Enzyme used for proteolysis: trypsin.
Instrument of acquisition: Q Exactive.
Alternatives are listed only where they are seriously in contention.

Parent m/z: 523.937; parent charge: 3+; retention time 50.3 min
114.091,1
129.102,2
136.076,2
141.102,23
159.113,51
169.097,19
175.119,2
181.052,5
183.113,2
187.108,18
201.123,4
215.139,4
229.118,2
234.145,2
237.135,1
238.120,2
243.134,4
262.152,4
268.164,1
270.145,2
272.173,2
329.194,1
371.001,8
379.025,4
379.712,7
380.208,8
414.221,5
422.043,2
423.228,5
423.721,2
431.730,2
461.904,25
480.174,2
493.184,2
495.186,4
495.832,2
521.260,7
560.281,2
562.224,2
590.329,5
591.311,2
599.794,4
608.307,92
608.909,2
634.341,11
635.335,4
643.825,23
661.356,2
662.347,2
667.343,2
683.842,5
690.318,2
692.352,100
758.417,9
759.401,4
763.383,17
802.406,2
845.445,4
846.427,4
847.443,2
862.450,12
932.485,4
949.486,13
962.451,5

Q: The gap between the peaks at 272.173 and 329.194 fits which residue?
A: They sit 57.021 apart, and that matches glycine (G) (residue mass 57.021).

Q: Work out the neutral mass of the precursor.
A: A neutral mass of 1568.789 Da follows from (m/z − 1.00728) × 3.

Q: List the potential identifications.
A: SVPAPRPQC(cam)TFGPR (confidence 99%)

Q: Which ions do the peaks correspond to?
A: 175.12 [y1], 272.17 [y2], 329.19 [y3], 962.45 [y8], 608.31 [y10(2+)], 643.83 [y11(2+)], 692.35 [y12(2+)], 461.90 [y12(3+)], 187.11 [b2], 560.28 [y5-NH3], 599.79 [y10-NH3(2+)], 683.84 [y12-NH3(2+)], 169.10 [b2-H2O], 159.11 [a2], 268.16 [int(VPA)]
Further peaks fit a co-eluting peptide: LSSPATLNSR [z=2] - 201.12 [b2], 262.15 [y2], 590.33 [y5], 758.42 [y7], 845.45 [y8], 932.49 [y9]